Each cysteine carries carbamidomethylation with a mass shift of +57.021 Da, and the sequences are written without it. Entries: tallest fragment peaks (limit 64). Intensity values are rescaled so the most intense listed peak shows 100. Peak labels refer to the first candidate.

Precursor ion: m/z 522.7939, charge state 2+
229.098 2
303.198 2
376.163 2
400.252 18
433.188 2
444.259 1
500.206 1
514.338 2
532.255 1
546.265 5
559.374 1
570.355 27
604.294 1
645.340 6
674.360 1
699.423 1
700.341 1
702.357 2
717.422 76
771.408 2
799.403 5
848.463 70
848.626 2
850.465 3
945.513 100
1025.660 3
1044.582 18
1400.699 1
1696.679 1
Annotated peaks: 303.198 y3+ +GVK, 400.252 y4+ +P, 570.355 y6+ +GL, 717.422 y7+ +F, 848.463 y8+ +M, 945.513 y9+ +P, 532.255 b5+, 645.340 b6+ +L, 799.403 b8+ +PG, 1044.582 precursor+, 229.098 PM internal, 376.163 PMF internal, 433.188 PMFG internal, 546.265 PMFGL internal
Interpretation: VPMFGLPGVK (0.99)
Formula: C50H81N11O11S; Monoisotopic mass: 1043.5838 Da; From protein: SH3 domain-containing protein (PDIGIT_LOCUS10601, A0A9W4XMK3); Protein's organism: Periconia digitata; Order taken from the database: V9-K10

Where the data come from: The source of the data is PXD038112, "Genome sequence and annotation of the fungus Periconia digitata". Origin (species): Periconia digitata. The sample: strain: Y3 (CNCM I-4278); material: mycelium. Digestion was done with trypsin. Spectrometer: timsTOF Pro.